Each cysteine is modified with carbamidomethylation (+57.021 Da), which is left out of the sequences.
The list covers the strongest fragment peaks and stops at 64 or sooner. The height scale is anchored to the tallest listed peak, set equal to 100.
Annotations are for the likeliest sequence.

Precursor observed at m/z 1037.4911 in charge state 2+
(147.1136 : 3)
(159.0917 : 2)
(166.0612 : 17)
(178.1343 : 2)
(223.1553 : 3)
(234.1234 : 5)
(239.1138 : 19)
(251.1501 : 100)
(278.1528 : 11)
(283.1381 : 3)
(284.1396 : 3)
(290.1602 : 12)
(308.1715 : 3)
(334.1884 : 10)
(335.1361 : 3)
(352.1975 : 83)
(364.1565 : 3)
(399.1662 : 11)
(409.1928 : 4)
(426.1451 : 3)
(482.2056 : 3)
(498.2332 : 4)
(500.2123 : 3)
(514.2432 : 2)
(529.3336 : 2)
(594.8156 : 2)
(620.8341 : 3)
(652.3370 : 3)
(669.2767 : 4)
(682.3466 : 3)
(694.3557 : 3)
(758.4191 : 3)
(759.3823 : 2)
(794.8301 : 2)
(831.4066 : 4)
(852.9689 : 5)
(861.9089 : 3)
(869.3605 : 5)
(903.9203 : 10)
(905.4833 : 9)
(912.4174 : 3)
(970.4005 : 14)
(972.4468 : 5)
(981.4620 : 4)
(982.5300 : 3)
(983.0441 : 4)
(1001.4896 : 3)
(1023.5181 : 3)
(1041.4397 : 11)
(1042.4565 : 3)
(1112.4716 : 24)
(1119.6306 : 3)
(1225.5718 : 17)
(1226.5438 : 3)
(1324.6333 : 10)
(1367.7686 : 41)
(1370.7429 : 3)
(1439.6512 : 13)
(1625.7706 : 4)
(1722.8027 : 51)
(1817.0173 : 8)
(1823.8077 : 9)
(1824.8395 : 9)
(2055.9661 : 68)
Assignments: 147.1136 [y1 +K], 278.1528 [y2 +M], 409.1928 [y3 +M], 669.2767 [y5 +EM], 869.3605 [y7 +AE], 970.4005 [y8 +T], 1041.4397 [y9 +A], 1112.4716 [y10 +A], 1225.5718 [y11 +L], 1324.6333 [y12 +V], 1439.6512 [y13 +D], 1722.8027 [y15 +PW], 861.9089 [y15++], 1823.8077 [y16 +T], 912.4174 [y16++], 251.1501 [b2 +IH], 352.1975 [b3 +T], 903.9203 [y16-NH3++], 972.4468 [y17-NH3++], 334.1884 [b3-H2O], 831.4066 [b7-H2O], 694.3557 [b13-H2O++], 223.1553 [a2], 239.1138 [HT internal], 284.1396 [PW internal], 399.1662 [PWD internal], 498.2332 [PWDV internal], 500.2123 [TPWD internal], 159.0917 [imm W]
Interpretation: IHTPWDVLAATAEEMMMK
How sure: very high
Calculated monoisotopic mass: 2072.9733 Da; Precursor mass error: -2.7 ppm; Intensity explained: 64%; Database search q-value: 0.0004; From protein: Anoctamin (NEMVEDRAFT_v1g30680, A7RKU9); Location: 54-71; Protein's organism: Nematostella vectensis; Precursor neutral mass: 2072.968 Da; Order taken from the database: I1-H2, P4-W5, A12-E13, E14-M15

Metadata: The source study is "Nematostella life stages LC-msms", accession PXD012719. Sampled organism(s): Nematostella vectensis. The protease used was trypsin. The instrument in this experiment was Q Exactive. These are deconvoluted peaks, so an ion of higher charge, the precursor included, can appear at its 1+ m/z.